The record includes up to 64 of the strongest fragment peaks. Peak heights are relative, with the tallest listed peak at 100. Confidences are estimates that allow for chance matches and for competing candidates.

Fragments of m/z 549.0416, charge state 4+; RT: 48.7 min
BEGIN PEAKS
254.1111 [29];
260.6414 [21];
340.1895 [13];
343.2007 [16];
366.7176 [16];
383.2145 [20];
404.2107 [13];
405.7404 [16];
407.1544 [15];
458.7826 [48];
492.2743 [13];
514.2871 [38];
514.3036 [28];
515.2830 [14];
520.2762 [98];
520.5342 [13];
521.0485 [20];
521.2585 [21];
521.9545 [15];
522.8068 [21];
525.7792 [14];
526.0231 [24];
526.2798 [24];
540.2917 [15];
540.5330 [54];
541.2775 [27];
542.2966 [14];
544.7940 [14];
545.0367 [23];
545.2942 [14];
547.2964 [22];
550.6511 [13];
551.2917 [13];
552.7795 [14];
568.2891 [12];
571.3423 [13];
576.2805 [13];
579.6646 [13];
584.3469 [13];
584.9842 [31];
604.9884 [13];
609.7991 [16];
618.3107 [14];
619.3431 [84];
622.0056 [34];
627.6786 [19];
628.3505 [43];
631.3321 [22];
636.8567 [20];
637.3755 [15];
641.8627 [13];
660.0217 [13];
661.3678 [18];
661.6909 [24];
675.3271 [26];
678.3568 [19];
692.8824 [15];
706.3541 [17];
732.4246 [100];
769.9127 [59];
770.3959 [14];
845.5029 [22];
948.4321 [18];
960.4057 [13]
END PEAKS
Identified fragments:
* 383.21 = y3
* 520.28 = y4
* 260.64 = y4^2
* 619.34 = y5
* 732.42 = y6
* 366.72 = y6^2
* 845.50 = y7
* 458.78 = y8^2
* 522.81 = y9^2
* 636.86 = y11^2
* 769.91 = y13^2
* 547.30 = y14^3
* 584.98 = y15^3
* 627.68 = y16^3
* 661.37 = y17^3
* 520.53 = y18^4
* 514.29 = y9-NH3^2
* 628.35 = y11-NH3^2
* 692.88 = y12-NH3^2
* 544.79 = precursor-NH3^4
* 343.20 = TQL internal
* 678.36 = PTQLTH internal
Possible identities:
1. NPTQLTHEDLQALLVHAHR [secure]
Modified residues: none
Theoretical neutral mass: 2192.1450 Da
Share of listed intensity explained: 50%
Observed mass: 2192.137 Da
Stretches of unproven order: H7-E8, D9-L10, A17-R19

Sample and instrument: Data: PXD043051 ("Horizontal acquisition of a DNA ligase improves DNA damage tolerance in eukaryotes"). Species of origin: Adineta vaga. Experimental condition: material: whole animal soluble protein extract. Digestion enzyme: trypsin. Instrument for these spectra: timsTOF Pro.